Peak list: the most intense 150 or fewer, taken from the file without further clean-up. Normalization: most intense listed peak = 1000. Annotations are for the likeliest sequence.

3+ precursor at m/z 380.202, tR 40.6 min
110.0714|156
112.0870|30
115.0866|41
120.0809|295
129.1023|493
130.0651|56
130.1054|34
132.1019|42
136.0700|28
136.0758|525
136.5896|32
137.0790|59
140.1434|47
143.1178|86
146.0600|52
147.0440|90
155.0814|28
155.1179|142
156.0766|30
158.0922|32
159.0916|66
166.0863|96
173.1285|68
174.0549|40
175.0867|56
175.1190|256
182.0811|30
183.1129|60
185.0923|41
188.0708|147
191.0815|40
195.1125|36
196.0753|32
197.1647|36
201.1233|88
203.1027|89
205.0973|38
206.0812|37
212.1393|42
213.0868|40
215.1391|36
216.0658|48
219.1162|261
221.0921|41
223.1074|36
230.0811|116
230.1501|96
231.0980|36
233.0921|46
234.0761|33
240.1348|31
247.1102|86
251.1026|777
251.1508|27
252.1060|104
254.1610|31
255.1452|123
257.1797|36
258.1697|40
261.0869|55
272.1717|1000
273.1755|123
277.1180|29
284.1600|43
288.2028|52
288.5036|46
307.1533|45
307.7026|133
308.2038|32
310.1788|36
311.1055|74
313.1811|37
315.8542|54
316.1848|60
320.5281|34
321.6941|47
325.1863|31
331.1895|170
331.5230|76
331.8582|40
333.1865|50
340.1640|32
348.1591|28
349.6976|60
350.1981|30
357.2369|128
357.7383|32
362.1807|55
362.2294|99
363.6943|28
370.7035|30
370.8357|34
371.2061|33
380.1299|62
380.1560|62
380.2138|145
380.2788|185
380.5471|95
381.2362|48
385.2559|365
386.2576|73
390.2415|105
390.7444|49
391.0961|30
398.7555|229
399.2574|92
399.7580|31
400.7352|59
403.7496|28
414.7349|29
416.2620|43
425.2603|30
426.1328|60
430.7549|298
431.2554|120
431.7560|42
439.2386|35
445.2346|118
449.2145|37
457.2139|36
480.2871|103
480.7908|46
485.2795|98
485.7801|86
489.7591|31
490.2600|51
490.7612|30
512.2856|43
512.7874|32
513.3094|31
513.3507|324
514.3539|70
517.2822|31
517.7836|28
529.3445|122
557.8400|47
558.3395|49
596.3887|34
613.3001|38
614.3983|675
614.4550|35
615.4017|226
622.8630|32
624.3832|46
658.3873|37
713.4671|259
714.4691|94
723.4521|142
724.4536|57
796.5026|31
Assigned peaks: imm. R-NH3 112.0870 | imm. Y 136.0758 | y2++ 136.5896 | imm. Y 13C 137.0790 | y1-NH3 158.0922 | int. VT-CO 173.1285 | y1 175.1190 | int. VT-H2O 183.1129 | int. VT 201.1233 | int. TK-H2O 212.1393 | int. M[Oxidation]V-CO 219.1162 | int. TK 230.1501 | int. M[Oxidation]V 247.1102 | a2 251.1026 | a2 13C 252.1060 | y2-H2O 254.1610 | y2-NH3 255.1452 | y4++ 257.1797 | b2-H2O 261.0869 | y2 272.1717 | y2 13C 273.1755 | y5++ 307.7026 | y5++ 13C 308.2038 | int. YM[Oxidation] 311.1055 | int. M[Oxidation]VT 348.1591 | y6++ 357.2369 | y6++ 13C 357.7383 | y3 385.2559 | y3 13C 386.2576 | y7-CH4SO++ 398.7555 | y7-CH4SO++ 13C 399.2574 | y7-CH4SO++ 13C2 399.7580 | b3 426.1328 | y7++ 430.7549 | y7++ 13C 431.2554 | y7++ 13C2 431.7560 | y8-CH4SO++ 480.2871 | y8-CH4SO++ 13C 480.7908 | y8++ 512.2856 | y8++ 13C 512.7874 | y4 513.3507 | y4 13C 514.3539 | y5-H2O 596.3887 | y5 614.3983 | y5 13C 615.4017 | y6 713.4671 | y6 13C 714.4691 | y7-CH4SO 796.5026
Candidate: DYM[Oxidation]VTKIPR, secure
Molecular formula: C50H83N13O15S; Explained intensity: 54%; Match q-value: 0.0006; Order not fixed by the main ion series: none

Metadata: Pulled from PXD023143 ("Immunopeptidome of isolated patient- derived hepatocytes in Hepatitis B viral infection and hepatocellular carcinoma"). This one is from Homo sapiens. Sample conditions: extract: HLA-I bound peptides (immunoprecipitation). No protease was added before measurement. Instrument = Orbitrap Fusion Lumos; fragmentation = HCD.